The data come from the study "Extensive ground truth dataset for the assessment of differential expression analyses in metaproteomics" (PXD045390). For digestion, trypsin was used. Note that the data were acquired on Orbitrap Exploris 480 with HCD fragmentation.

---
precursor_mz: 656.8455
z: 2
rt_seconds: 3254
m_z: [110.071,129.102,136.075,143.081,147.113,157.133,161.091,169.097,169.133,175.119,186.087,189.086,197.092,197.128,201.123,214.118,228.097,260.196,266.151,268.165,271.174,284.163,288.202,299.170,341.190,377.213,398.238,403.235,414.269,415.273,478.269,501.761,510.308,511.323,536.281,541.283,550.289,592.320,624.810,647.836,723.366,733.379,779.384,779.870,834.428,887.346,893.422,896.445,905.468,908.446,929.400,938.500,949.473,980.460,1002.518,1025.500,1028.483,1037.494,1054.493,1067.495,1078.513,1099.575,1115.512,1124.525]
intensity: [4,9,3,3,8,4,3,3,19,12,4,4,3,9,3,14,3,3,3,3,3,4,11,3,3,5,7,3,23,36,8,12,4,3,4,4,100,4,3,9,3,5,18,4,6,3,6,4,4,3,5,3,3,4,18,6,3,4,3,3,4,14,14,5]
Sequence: VNPPATGAIDTTR (very strong)
Monoisotopic mass: 1311.6783 Da
Mass error: -1.4 ppm
Explained intensity: 41%
Precursor neutral mass: 1311.676 Da
Order taken from the database: V1-N2, G7-D10
Assignments:
| m/z | ion |
|---|---|
| 169.097 | int(PA) |
| 175.119 | y1 |
| 197.092 | b2-NH3 |
| 214.118 | b2 |
| 266.151 | int(PPA) |
| 377.213 | y3 |
| 501.761 | y10^2 |
| 541.283 | y11-H2O^2 |
| 550.289 | y11^2 |
| 647.836 | prec-H2O^2 |
| 733.379 | y7 |
| 834.428 | y8 |
| 905.468 | y9 |
| 1002.518 | y10 |
| 1099.575 | y11 |
Looks chimeric with: STGSSNPYNMVR (2+, m/z 656.80): b2 189.086, y6 779.384, y7 893.422, y8 980.460, y9 1067.495